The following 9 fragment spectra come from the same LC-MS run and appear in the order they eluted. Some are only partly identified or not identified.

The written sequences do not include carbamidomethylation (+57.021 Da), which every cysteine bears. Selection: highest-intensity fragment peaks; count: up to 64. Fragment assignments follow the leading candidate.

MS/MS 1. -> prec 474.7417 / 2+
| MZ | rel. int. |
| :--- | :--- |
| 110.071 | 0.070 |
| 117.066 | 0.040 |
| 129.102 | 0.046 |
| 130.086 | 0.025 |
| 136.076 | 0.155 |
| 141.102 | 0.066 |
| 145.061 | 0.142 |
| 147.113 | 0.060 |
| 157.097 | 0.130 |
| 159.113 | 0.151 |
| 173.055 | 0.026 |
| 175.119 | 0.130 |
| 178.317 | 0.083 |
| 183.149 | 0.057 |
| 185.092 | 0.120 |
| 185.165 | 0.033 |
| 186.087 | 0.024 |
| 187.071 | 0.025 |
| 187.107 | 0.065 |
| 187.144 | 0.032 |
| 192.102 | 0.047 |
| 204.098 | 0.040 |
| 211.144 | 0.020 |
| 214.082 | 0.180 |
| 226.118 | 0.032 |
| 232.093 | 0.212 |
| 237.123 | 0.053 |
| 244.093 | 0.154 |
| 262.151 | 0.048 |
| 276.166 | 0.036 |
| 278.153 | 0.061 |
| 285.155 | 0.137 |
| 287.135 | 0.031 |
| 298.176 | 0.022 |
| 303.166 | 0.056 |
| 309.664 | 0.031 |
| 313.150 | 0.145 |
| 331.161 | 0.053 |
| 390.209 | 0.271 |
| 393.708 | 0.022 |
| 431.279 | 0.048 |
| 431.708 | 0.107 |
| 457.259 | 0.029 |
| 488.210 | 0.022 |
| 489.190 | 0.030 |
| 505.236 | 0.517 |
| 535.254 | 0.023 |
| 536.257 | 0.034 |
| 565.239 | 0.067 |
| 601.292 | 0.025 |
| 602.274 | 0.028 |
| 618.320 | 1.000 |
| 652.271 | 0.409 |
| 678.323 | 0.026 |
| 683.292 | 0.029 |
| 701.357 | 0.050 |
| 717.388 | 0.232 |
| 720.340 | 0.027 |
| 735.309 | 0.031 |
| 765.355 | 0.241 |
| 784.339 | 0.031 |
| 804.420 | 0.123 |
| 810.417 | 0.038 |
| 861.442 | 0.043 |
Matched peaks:
- 175.119: y1
- 505.236: y4
- 618.320: y5
- 309.664: y5^2+
- 861.442: y8
- 187.107: b2
- 331.161: b4
- 488.210: y4-17
- 601.292: y5-17
- 226.118: b3-18
- 313.150: b4-18
- 159.113: a2
- 303.166: a4
Possible peptides:
  SVGSLSQDR	0.70
Precursor neutral mass: 947.469 Da

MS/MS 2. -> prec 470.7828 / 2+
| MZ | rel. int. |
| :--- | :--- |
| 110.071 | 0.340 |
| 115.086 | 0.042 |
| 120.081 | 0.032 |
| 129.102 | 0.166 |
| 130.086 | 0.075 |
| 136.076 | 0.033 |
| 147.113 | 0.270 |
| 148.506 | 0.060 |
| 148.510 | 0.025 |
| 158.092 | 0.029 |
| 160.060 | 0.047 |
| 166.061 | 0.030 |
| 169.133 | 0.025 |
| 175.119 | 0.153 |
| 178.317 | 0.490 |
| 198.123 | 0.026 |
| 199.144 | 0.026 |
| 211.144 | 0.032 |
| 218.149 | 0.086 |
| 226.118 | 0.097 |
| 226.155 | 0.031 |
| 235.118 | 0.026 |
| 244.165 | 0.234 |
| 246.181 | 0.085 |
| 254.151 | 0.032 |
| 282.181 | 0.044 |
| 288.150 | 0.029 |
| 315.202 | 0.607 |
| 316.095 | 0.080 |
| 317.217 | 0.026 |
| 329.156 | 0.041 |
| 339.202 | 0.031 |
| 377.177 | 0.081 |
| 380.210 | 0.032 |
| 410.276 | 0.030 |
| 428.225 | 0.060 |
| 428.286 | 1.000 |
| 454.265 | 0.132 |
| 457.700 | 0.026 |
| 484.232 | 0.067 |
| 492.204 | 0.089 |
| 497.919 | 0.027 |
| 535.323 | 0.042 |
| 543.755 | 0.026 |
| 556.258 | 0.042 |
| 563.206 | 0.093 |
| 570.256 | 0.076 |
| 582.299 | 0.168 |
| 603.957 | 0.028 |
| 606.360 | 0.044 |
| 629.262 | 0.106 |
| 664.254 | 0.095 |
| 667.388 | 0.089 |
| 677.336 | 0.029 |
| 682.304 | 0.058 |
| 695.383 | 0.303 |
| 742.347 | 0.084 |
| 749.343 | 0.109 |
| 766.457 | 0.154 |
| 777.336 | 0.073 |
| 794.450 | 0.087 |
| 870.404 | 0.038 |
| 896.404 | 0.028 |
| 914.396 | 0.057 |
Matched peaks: none made
Possible peptides: none found
Precursor neutral mass: 939.551 Da

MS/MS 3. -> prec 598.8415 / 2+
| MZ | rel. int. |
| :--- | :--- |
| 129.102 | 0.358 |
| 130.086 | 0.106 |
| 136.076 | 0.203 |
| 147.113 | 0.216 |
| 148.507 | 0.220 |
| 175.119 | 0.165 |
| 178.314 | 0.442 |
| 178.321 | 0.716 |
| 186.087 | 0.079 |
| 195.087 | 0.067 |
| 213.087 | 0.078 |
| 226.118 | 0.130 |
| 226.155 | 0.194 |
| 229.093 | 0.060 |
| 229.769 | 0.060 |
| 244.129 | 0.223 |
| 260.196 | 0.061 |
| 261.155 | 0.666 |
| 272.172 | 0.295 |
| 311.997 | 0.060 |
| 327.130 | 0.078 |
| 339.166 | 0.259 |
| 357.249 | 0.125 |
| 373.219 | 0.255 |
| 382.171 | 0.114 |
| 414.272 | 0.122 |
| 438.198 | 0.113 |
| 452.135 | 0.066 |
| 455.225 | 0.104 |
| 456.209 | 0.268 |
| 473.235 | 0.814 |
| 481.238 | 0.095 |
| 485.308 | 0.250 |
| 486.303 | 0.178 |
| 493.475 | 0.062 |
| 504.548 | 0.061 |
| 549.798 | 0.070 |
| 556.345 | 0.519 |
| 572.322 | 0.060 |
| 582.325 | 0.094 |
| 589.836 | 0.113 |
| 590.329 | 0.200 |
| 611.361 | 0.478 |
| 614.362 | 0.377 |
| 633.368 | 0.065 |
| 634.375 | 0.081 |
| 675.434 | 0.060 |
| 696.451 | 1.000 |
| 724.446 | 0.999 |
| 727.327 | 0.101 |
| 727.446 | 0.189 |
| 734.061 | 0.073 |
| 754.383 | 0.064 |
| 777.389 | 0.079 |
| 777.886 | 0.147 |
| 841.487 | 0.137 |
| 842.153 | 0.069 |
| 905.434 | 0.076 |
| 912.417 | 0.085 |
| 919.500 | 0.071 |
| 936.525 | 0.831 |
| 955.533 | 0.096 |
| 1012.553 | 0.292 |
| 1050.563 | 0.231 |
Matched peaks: none made
Possible peptides: not identified
Precursor neutral mass: 1195.668 Da

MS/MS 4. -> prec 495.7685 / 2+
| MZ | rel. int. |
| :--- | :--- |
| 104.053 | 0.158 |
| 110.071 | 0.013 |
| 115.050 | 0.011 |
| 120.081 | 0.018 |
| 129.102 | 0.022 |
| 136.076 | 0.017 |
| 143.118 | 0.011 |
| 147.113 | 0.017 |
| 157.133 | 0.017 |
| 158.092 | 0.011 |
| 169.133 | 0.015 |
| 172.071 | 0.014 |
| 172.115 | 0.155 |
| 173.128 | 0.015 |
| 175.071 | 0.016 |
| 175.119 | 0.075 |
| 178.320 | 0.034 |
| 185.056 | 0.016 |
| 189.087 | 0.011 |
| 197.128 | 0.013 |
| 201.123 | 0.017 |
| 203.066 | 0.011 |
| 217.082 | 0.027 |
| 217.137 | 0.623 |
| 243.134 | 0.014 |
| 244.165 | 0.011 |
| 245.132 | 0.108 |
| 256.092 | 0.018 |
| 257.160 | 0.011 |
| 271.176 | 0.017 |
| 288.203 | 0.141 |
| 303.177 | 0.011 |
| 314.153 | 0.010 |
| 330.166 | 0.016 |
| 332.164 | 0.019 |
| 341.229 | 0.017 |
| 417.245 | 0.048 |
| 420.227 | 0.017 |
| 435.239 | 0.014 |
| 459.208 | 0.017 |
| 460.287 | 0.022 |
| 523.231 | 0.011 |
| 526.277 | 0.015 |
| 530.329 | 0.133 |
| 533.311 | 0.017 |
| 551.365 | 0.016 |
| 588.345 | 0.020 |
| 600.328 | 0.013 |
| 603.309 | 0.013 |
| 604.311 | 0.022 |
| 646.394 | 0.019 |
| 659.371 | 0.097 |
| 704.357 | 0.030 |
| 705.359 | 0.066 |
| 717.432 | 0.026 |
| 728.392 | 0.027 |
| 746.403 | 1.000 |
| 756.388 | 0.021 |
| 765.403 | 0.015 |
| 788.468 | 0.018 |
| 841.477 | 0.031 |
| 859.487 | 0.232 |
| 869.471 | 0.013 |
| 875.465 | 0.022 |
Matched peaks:
- 147.113: y1
- 420.227: y4
- 533.311: y5
- 646.394: y6
- 717.432: y7
- 788.468: y8
- 203.066: b2
- 129.102: y1-18
- 332.164: y3-17
- 185.056: b2-18
- 256.092: b3-18
- 175.071: a2
- 104.053: Imm-M
Possible peptides:
  DSAALIAAMK	0.90
Monoisotopic mass: 989.5216 Da
Bonds covered: 6 of 9
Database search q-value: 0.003
Precursor neutral mass: 989.522 Da
Apparently also in the isolation window: MLSELELR/2 at m/z 495.77, with y1 175.119, b2 245.132, y2 288.203, y3 417.245, y4 530.329, y5 659.371, y6 746.403, y7 859.487

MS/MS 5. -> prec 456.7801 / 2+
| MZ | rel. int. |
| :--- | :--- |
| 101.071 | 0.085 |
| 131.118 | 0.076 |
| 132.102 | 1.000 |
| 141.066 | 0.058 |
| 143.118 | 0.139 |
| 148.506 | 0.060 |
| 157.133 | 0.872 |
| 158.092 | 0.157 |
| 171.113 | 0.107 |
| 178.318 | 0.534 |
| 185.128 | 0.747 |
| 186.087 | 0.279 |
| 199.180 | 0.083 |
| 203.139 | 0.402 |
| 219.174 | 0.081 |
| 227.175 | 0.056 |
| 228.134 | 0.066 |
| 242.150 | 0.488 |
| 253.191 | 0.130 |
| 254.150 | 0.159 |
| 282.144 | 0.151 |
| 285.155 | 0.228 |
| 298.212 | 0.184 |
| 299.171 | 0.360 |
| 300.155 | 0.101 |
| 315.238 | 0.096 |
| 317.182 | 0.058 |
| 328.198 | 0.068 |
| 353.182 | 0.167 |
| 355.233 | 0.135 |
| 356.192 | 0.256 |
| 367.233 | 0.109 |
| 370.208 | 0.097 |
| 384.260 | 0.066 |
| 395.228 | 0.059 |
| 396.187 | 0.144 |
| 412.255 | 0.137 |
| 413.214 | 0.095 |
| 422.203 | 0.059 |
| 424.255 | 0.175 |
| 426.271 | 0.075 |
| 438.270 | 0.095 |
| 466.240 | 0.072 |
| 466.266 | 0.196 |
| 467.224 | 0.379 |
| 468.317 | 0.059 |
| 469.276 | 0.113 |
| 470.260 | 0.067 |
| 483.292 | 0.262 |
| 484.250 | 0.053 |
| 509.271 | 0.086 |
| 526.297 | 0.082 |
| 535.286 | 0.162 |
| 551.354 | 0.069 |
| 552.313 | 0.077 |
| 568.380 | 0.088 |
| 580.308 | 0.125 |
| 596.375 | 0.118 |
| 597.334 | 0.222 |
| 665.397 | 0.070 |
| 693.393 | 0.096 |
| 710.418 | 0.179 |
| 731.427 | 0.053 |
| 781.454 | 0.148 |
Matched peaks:
- 132.102: y1
- 203.139: y2
- 317.182: y3
- 185.128: b2
- 298.212: b3
- 426.271: b4
- 483.292: b5
- 596.375: b6
- 710.418: b7
- 781.454: b8
- 299.171: y3-18
- 300.155: y3-17
- 412.255: y4-18
- 470.260: y5-17
- 466.266: b5-17
- 693.393: b7-17
- 157.133: a2
- 568.380: a6
- 285.155: int(GLN)
- 355.233: int(LLQ)
- 356.192: int(GLNA)
- 413.214: int(QGLN)
- 101.071: Imm-Q
Possible peptides:
  ALLQGLNAL	0.95
Monoisotopic mass: 911.5440 Da
Bonds covered: 7 of 8
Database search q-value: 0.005
Precursor neutral mass: 911.546 Da

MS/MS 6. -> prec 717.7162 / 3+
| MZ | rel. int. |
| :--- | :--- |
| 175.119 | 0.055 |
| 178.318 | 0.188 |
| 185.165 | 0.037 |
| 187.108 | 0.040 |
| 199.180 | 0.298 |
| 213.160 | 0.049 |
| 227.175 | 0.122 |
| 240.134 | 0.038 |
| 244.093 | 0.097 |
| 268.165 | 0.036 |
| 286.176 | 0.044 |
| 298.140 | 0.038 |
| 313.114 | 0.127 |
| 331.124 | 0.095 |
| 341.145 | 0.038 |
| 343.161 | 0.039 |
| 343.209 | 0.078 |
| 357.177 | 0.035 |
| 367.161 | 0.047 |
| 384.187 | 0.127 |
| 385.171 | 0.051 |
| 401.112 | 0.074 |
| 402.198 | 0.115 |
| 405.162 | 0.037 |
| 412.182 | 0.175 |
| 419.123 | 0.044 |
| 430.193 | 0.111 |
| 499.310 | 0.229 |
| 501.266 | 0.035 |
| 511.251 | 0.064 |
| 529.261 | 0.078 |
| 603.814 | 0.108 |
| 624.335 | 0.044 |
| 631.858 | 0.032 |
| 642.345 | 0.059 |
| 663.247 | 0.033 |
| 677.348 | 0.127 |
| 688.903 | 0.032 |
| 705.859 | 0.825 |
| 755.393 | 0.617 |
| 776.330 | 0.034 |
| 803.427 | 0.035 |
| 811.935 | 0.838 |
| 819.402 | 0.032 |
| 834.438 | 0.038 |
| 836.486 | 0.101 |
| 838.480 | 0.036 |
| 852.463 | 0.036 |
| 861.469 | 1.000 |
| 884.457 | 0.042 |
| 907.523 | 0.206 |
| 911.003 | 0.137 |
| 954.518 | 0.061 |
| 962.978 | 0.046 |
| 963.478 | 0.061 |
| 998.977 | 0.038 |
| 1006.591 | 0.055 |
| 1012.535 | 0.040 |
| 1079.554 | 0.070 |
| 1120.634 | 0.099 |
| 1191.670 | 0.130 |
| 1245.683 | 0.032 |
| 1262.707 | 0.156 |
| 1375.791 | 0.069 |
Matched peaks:
- 836.486: y7
- 907.523: y8
- 1006.591: y9
- 1120.634: y10
- 1191.670: y11
- 1262.707: y12
- 631.858: y12^2+
- 1375.791: y13
- 962.978: y17^2+
- 227.175: b2
- 776.330: b6
- 1245.683: y12-17
- 199.180: a2
- 963.478: y17^2+ 13C
Possible peptides:
  LIEECMLAANVATAEFLKK	0.90
Monoisotopic mass: 2150.1115 Da
Bonds covered: 8 of 18
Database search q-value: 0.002
Precursor neutral mass: 2150.127 Da
Apparently also in the isolation window: AGDSVVLVGFGTFSVTDRPAR/3 at m/z 717.71, with y1 175.119, b3 244.093, b4 331.124, y3 343.209, b5 430.193, y4 499.310, b6 529.261, b7 642.345

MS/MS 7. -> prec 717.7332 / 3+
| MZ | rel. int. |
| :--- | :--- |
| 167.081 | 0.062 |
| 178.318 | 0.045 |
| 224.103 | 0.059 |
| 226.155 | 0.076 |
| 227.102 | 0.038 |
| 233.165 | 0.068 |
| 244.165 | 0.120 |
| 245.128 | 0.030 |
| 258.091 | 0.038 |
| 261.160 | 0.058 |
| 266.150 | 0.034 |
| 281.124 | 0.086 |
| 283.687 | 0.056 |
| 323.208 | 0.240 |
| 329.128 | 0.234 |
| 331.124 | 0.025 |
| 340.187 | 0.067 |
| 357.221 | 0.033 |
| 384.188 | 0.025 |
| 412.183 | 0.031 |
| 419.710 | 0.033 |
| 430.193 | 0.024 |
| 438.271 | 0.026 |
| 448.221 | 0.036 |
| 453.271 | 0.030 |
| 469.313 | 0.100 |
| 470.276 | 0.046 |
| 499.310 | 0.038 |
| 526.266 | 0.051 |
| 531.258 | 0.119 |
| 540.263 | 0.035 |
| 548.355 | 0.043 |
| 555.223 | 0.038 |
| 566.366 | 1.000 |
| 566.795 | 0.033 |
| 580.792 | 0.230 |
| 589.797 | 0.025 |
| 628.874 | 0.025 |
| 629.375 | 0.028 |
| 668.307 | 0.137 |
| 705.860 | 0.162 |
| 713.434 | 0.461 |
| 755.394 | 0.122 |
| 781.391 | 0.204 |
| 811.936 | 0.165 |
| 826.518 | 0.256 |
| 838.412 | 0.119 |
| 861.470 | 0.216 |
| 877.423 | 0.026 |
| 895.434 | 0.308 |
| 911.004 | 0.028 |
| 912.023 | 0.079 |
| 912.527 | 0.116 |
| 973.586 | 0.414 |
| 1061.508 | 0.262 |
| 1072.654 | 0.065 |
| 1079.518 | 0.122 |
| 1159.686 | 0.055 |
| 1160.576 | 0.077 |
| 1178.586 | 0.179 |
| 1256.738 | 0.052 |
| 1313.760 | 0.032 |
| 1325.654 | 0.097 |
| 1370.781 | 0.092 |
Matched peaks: none made
Possible peptides: unidentified
Precursor neutral mass: 2150.178 Da

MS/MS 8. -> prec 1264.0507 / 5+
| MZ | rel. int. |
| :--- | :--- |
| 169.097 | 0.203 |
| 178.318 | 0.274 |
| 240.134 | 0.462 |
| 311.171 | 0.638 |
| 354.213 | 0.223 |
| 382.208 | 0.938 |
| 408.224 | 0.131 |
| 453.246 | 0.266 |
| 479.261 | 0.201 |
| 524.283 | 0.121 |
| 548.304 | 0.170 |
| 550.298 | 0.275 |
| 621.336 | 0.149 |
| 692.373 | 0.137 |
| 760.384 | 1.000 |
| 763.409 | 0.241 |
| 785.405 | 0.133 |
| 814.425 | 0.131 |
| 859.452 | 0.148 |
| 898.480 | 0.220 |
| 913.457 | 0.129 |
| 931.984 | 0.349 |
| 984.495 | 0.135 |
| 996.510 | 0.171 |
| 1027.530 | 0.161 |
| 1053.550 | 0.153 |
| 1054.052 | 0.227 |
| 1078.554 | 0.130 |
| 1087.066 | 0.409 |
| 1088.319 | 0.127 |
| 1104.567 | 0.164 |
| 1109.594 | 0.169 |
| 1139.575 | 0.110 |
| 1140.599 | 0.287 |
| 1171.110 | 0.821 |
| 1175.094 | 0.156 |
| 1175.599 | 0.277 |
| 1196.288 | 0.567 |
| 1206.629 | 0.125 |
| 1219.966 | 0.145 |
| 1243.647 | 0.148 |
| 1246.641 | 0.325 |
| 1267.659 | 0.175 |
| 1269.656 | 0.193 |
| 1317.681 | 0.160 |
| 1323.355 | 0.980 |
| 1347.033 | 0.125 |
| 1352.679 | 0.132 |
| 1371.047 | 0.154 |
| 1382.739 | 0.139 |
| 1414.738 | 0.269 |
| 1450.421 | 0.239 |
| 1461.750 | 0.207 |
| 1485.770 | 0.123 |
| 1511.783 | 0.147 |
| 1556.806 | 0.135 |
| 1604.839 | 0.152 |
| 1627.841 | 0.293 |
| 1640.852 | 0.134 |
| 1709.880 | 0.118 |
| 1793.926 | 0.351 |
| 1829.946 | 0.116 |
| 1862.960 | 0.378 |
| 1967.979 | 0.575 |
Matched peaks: none made
Possible peptides: no reliable match
Precursor neutral mass: 6315.217 Da

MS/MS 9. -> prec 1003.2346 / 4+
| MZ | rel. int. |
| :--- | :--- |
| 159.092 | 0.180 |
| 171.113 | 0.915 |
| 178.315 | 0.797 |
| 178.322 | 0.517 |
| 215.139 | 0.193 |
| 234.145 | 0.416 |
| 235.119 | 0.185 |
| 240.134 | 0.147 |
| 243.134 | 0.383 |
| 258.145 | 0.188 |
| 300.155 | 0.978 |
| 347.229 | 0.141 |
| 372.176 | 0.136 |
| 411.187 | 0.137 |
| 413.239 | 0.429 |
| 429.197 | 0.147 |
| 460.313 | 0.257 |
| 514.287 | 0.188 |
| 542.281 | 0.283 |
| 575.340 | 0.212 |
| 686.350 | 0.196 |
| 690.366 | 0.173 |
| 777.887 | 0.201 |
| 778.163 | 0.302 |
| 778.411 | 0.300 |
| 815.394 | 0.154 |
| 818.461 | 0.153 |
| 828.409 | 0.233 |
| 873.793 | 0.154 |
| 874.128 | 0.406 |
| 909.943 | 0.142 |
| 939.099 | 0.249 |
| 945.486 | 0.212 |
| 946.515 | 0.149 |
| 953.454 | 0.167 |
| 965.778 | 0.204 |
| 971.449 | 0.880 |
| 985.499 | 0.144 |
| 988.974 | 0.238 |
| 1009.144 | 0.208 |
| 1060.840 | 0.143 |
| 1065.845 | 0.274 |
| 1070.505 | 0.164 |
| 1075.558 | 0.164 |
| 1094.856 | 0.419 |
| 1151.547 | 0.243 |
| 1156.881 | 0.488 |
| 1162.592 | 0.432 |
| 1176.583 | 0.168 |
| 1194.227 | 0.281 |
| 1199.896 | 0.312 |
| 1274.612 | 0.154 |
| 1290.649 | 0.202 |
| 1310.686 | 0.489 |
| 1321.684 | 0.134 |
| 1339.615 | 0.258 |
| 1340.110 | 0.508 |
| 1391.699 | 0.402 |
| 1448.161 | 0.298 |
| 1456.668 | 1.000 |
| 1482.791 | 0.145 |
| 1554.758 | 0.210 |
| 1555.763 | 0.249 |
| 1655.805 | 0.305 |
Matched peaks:
- 234.145: y2
- 347.229: y3
- 460.313: y4
- 575.340: y5
- 690.366: y6
- 818.461: y7
- 946.515: y8
- 1075.558: y9
- 1162.592: y10
- 1290.649: y11
- 1391.699: y12
- 1554.758: y13
- 777.887: y13^2+
- 1655.805: y14
- 828.409: y14^2+
- 909.943: y15^2+
- 953.454: y16^2+
- 988.974: y17^2+
- 1070.505: y18^2+
- 1339.615: y22^2+
- 939.099: y23^3+
- 1456.668: y24^2+
- 971.449: y24^3+
- 1009.144: y25^3+
- 1065.845: y27^3+
- 1094.856: y28^3+
- 1156.881: y29^3+
- 1199.896: y30^3+
- 171.113: b2
- 300.155: b3
- 413.239: b4
- 542.281: b5
- 815.394: b7
- 985.499: b9
- 1448.161: y24-17^2+
- 514.287: a5
- 215.139: int(LE-28)
- 235.119: int(PH)
- 240.134: int(SGL-18)
- 243.134: int(LE)
- 258.145: int(SGL)
- 372.176: int(ELE)
- 159.092: Imm-W
- 1340.110: y22^2+ 13C
- 1555.763: y13 13C
Possible peptides:
  GLELEWSGLLPHNFNYYASYTYTQSEQKDDLLSK	0.70
  GLELEWSGLLPNHFNYYASYTYTQSEQKDDLLSK	0.30
The evidence is split between these peptides.
Precursor neutral mass: 4008.909 Da

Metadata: Sample conditions: organism: Homo sapiens; method: Orbitrap Fusion Lumos, trypsin digest, EThcD. The digestion used trypsin. Dissociation method: HCD.